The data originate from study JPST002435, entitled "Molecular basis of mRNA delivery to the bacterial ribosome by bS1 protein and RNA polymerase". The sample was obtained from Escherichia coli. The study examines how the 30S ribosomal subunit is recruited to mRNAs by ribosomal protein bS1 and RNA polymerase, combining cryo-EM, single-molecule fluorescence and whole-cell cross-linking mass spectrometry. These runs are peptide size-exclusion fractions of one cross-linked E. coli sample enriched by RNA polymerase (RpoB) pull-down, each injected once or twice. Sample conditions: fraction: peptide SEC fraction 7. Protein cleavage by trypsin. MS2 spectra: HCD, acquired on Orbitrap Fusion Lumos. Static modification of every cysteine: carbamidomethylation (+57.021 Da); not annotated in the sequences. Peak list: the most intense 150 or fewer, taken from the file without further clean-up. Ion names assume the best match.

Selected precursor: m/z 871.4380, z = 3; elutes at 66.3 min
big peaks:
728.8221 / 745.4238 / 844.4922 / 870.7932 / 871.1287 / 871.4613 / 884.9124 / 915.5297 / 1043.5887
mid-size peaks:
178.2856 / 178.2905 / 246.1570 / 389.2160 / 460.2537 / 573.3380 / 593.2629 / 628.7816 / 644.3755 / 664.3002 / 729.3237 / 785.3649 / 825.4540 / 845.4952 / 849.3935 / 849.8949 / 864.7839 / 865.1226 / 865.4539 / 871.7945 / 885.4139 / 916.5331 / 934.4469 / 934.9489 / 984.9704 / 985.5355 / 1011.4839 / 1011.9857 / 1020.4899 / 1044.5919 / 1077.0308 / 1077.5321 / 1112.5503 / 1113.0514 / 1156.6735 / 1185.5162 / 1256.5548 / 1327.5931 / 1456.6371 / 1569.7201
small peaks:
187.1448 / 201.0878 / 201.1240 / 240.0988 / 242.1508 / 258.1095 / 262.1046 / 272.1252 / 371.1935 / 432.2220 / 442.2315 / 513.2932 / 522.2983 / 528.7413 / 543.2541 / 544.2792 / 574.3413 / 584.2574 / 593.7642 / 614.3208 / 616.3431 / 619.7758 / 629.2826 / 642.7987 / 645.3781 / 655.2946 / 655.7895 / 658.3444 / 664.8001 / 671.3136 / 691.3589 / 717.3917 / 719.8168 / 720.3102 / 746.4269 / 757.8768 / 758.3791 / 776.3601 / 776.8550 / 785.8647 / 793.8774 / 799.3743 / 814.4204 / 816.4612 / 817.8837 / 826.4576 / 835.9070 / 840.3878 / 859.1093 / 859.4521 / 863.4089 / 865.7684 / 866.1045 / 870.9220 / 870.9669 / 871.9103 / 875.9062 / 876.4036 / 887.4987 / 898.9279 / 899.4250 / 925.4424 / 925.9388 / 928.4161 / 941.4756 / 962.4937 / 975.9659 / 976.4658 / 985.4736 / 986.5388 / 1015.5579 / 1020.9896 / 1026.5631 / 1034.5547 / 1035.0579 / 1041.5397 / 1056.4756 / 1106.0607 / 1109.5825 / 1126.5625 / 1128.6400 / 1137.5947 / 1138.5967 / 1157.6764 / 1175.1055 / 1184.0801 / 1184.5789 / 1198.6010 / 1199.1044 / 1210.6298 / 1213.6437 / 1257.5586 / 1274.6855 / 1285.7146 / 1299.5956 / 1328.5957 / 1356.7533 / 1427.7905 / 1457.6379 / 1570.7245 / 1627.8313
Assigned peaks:
246.1570 → y2
389.2160 → y3
460.2537 → y4
573.3380 → y5
644.3755 → y6
745.4238 → y7
844.4922 → y8
915.5297 → y9
1043.5887 → y10
522.2983 → y10++
1156.6735 → y11
1285.7146 → y12
1356.7533 → y13
1427.7905 → y14
543.2541 → b4
671.3136 → b5
799.3743 → b6
928.4161 → b7
1056.4756 → b8
528.7413 → b8++
1185.5162 → b9
593.2629 → b9++
1256.5548 → b10
628.7816 → b10++
1327.5931 → b11
664.3002 → b11++
1456.6371 → b12
728.8221 → b12++
1569.7201 → b13
785.3649 → b13++
849.3935 → b14++
884.9124 → b15++
934.4469 → b16++
984.9704 → b17++
1020.4899 → b18++
1077.0308 → b19++
1112.5503 → b20++
1184.0801 → b21++
1026.5631 → y10-NH3
513.2932 → y10-H2O++
962.4937 → y18-H2O++
584.2574 → b9-H2O++
619.7758 → b10-H2O++
655.2946 → b11-H2O++
655.7895 → b11-NH3++
719.8168 → b12-H2O++
776.3601 → b13-H2O++
840.3878 → b14-H2O++
875.9062 → b15-H2O++
925.4424 → b16-H2O++
925.9388 → b16-NH3++
975.9659 → b17-H2O++
1011.4839 → b18-H2O++
1299.5956 → a11
865.7684 → precursor-NH3+++
201.0878 → internal-EA
201.1240 → internal-VT
240.0988 → internal-QE-H2O
242.1508 → internal-LQ
258.1095 → internal-QE
272.1252 → internal-EAA
371.1935 → internal-ELQ
442.2315 → internal-AELQ
574.3413 → y5 isotope
593.7642 → b9++ isotope
629.2826 → b10++ isotope
645.3781 → y6 isotope
664.8001 → b11++ isotope
729.3237 → b12++ isotope
746.4269 → y7 isotope
776.8550 → b13-H2O++ isotope
785.8647 → b13++ isotope
845.4952 → y8 isotope
849.8949 → b14++ isotope
866.1045 → precursor-NH3+++ isotope
876.4036 → b15-H2O++ isotope
885.4139 → b15++ isotope
916.5331 → y9 isotope
934.9489 → b16++ isotope
976.4658 → b17-H2O++ isotope
985.4736 → b17++ isotope
1011.9857 → b18-H2O++ isotope
1020.9896 → b18++ isotope
1044.5919 → y10 isotope
1077.5321 → b19++ isotope
1113.0514 → b20++ isotope
1157.6764 → y11 isotope
1184.5789 → b21++ isotope
1257.5586 → b10 isotope
1328.5957 → b11 isotope
1457.6379 → b12 isotope
1570.7245 → b13 isotope
Peptide candidates:
* ERQEQQEQEAAELQAVTAIAE(+14.02)GR(+14.02), probability 90%
Modified residues: methylation on E21 and methylation on R23 | Formula: C107H178N34O42 | Precursor mass error: +3.2 ppm | Share of listed intensity explained: 68% | Bonds covered: 18 of 22